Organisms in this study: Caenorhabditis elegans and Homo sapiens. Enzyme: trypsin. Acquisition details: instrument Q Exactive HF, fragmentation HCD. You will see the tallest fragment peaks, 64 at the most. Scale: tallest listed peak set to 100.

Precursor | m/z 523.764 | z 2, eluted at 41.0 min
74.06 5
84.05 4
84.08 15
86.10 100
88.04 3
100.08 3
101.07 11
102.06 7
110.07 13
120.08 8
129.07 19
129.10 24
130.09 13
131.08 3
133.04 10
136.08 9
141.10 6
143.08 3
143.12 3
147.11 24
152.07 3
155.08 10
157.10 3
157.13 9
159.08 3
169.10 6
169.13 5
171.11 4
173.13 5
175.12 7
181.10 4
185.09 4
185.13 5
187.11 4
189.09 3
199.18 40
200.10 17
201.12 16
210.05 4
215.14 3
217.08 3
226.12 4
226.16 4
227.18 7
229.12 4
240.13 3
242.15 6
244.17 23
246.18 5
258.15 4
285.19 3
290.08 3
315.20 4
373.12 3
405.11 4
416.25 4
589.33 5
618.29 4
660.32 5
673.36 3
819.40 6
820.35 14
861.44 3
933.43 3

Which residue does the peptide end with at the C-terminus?
Lysine (K).

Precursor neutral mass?
1045.513 Da; that is (m/z − 1.00728) times 2.

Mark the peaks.
- 74.06: T immonium
- 84.05: E-H2O immonium
- 84.08: K-NH3 immonium
- 86.10: L/I immonium
- 88.04: D immonium
- 102.06: E immonium
- 129.10: y1-H2O
- 130.09: y1-NH3
- 133.04: C(cam) immonium
- 141.10: internal AP-CO
- 147.11: y1
- 169.10: internal AP
- 189.09: internal DT-CO
- 199.18: a2
- 217.08: internal DT
- 226.16: y2-H2O
- 227.18: b2
- 244.17: y2
- 290.08: internal C[Carbamidomethyl]E
- 315.20: y3
- 405.11: internal C[Carbamidomethyl]ED
- 416.25: y4
- 660.32: y6
- 820.35: y7
- 933.43: y8

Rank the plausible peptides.
LLC[Carbamidomethyl]EDTAPK (prob. 99%)

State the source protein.
Nucleolar protein 6 (nol-6, Q95XY4, Caenorhabditis elegans), residues 16 to 24.

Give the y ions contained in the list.
y1, y2, y3, y4, y6, y7 and y8.

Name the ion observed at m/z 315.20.
The peak at m/z 315.20 belongs to y3, i.e. the last 3 residues (APK), charge 1+.

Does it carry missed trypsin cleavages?
No site was missed.